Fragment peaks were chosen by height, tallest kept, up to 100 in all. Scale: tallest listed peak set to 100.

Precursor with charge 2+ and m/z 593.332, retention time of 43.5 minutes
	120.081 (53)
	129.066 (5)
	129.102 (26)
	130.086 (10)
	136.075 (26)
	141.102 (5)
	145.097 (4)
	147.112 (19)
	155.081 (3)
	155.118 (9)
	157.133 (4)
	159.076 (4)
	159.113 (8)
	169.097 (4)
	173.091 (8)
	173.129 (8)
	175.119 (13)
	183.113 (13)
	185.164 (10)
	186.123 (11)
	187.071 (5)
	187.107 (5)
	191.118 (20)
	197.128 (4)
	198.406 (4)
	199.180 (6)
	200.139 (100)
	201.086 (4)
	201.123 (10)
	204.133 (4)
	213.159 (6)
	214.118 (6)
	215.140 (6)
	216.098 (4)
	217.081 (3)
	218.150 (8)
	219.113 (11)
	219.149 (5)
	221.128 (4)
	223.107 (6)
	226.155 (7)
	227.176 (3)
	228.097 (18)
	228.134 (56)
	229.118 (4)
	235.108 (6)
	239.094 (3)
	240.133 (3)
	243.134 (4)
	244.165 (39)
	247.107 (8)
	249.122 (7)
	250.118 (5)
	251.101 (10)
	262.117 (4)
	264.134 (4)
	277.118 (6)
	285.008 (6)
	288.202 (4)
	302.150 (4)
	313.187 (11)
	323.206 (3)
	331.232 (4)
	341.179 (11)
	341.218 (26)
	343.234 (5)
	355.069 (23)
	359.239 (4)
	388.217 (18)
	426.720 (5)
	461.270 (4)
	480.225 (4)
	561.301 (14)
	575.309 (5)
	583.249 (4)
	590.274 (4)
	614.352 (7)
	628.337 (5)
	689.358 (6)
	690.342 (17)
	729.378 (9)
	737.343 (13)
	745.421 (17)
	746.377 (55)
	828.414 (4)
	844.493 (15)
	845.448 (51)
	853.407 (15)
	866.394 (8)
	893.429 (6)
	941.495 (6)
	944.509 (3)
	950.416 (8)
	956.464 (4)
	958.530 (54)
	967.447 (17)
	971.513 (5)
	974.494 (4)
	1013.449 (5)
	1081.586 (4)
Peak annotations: 147.112 y1 +K, 461.270 y4 +NTV, 575.309 y5 +N, 689.358 y6 +N, 746.377 y7 +G, 845.448 y8 +V, 958.530 y9 +L, 228.134 b2 +NI, 341.218 b3 +L, 129.102 y1-H2O, 130.086 y1-NH3, 828.414 y8-NH3, 941.495 y9-NH3, 323.206 b3-H2O, 200.139 a2
Candidates:
  NILVGNNNTVK | confident
Formula: C50H88N16O17; Calculated mass: 1184.6513 Da; Bonds covered: 7 of 10; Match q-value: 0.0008; Protein match: Tyrosine-protein kinase (Src42A, A0A2B4RMG5); Observed mass: 1184.649 Da; Order not fixed by the main ion series: N1-I2, N8-V10

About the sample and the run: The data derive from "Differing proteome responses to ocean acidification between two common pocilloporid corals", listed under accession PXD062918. The sample under study is from Stylophora pistillata. The digesting enzyme was trypsin. The spectra were recorded with HCD fragmentation.